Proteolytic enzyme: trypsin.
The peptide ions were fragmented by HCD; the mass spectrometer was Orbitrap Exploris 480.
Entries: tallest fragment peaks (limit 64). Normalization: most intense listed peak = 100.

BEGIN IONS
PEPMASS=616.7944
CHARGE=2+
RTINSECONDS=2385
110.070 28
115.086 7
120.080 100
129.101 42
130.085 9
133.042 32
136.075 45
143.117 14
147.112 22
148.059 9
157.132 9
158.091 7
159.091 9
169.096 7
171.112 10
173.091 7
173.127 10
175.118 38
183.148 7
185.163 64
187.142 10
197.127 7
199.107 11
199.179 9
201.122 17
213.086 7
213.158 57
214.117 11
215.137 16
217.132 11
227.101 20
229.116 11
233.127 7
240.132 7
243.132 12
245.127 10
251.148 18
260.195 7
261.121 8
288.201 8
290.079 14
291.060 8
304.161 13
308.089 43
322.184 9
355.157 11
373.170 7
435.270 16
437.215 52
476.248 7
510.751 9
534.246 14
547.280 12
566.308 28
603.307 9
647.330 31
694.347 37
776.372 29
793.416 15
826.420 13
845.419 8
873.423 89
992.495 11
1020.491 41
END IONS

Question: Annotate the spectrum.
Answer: y1 at 148.059 | y2 at 308.089 | b2 at 251.148 | b3 at 322.184 | b4 at 435.270 | b5 at 566.308 | b7 at 826.420 | y2-H2O at 290.079 | imm(H) at 110.070 | imm(C(cam)) at 133.042 | imm(Y) at 136.075

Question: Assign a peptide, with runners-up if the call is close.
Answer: {"HLALMPYVC(+57.02)E": 0.99}
Another precursor seems to contribute: LVFPELTEER/2 at m/z 616.83, with y1 at 175.118 | b2 at 213.158 | y2 at 304.161 | y4 at 534.246 | y5 at 647.330 | y6 at 776.372 | y7 at 873.423 | y8 at 1020.491